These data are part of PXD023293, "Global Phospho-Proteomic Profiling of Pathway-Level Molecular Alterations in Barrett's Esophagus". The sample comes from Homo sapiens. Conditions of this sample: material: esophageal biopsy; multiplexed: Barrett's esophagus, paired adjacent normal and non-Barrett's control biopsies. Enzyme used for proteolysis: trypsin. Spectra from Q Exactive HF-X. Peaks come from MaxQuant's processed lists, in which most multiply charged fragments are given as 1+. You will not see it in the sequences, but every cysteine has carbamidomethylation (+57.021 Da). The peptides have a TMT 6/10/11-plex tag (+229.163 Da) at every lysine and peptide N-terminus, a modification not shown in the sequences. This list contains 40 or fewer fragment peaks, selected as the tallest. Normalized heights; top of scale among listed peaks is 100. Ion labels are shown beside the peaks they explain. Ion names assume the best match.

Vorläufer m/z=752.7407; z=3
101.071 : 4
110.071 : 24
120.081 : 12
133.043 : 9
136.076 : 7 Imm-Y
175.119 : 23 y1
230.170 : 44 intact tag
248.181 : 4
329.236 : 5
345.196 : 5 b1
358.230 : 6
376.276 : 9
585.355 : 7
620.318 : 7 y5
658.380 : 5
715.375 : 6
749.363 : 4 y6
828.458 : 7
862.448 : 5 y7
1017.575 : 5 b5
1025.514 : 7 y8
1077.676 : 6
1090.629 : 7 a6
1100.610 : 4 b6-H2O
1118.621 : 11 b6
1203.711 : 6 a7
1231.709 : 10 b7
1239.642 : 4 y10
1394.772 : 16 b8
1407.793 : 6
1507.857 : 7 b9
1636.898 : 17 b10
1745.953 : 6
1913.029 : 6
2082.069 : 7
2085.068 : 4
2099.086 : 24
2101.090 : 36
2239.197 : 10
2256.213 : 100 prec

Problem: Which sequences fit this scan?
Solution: DNSKNTLYLQ(deam)MNSLR
Confidence: 98%
Other possibilities: none found